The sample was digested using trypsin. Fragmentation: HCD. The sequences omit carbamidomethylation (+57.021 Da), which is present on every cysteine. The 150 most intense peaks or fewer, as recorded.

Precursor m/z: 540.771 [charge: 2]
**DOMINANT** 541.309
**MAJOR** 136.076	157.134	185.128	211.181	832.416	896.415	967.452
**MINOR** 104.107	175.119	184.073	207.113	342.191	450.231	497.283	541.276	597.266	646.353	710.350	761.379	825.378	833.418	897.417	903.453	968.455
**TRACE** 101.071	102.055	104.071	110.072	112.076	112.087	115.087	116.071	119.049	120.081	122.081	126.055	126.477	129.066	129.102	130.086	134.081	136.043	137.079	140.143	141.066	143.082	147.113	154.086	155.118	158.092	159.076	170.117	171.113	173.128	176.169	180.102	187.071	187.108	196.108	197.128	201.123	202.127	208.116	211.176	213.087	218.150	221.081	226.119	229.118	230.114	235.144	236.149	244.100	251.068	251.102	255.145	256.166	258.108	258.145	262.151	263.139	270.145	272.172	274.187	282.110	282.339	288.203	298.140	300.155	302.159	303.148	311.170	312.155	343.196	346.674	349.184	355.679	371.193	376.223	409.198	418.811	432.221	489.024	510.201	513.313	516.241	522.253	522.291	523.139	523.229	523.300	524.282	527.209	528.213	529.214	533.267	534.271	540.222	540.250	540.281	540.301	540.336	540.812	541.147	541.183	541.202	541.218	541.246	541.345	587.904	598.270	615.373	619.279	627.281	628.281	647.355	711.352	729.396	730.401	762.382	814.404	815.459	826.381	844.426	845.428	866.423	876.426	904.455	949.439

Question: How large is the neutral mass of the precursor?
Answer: Computed: 1079.527 Da. Method: (m/z − 1.00728) × 2.

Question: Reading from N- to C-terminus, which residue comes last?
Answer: Arginine, i.e. R.

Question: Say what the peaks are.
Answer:
175.119	y1
262.151	y2
349.184	y3
450.231	y4
597.266	y5
710.350	y6
355.679	y6 2+
825.378	y7
896.415	y8
967.452	y9
185.128	b2
256.166	b3
371.193	b4
158.092	y1-NH3
432.221	y4-H2O
533.267	y5-CH4SO
646.353	y6-CH4SO
346.674	y6-H2O 2+
761.379	y7-CH4SO
832.416	y8-CH4SO
903.453	y9-CH4SO
949.439	y9-H2O
157.134	a2
343.196	a4
258.108	internal AAD
300.155	internal ADL
112.087	imm R-NH3
534.271	y5-CH4SO 13C
598.270	y5 13C
647.355	y6-CH4SO 13C
711.352	y6 13C
762.382	y7-CH4SO 13C
826.381	y7 13C
833.418	y8-CH4SO 13C
897.417	y8 13C
904.455	y9-CH4SO 13C
968.455	y9 13C

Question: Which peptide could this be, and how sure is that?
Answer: IAADLM(+15.99)TSSR
Confidence in the match: 0.99

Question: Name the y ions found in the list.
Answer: y1, y2, y3, y4, y5, y6, y7, y8 and y9.

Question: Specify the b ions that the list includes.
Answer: b2, b3 and b4.